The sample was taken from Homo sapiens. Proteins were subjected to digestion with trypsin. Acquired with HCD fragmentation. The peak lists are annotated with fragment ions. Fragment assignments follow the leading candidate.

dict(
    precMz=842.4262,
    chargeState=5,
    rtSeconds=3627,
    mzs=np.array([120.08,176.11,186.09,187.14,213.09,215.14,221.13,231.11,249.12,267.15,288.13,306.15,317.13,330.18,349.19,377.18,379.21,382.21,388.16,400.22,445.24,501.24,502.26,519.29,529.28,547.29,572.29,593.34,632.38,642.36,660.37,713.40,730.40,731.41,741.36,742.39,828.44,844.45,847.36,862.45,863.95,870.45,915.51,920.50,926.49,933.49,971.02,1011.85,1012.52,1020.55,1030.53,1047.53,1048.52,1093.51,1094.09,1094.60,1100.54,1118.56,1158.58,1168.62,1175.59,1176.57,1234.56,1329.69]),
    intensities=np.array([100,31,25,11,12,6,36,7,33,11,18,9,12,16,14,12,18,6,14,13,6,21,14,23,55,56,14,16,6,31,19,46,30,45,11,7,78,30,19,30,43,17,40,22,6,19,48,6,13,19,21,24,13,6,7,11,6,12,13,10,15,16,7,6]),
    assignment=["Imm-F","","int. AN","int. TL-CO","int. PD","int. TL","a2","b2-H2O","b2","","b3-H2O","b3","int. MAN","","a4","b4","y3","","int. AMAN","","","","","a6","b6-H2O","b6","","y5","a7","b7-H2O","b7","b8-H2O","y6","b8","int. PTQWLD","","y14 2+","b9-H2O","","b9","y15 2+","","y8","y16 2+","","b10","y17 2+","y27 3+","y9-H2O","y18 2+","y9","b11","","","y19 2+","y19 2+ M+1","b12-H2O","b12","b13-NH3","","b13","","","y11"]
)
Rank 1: FTGAGILAMANAGPDTNGSQFFVTLAPTQWLDGKHTIFGR
Estimated confidence: 0.99
Alternative assignments: none close
Elemental formula: C191H287N51O55S | Theoretical neutral mass: 4207.0949 Da | Precursor mass error: -0.1 ppm | Backbone bonds with an ion: 23 of 39 | Source protein: Peptidyl-prolyl cis-trans isomerase-like 1 (PPIL1, Q9Y3C6) | Residues: 92-131 | Protein's organism: Homo sapiens | Observed mass: 4207.095 Da | Stretches of unproven order: F1-T2, G5-I6, P14-F21, P27-Q29, W30-L31, G33-K34, T36-I37, F38-R40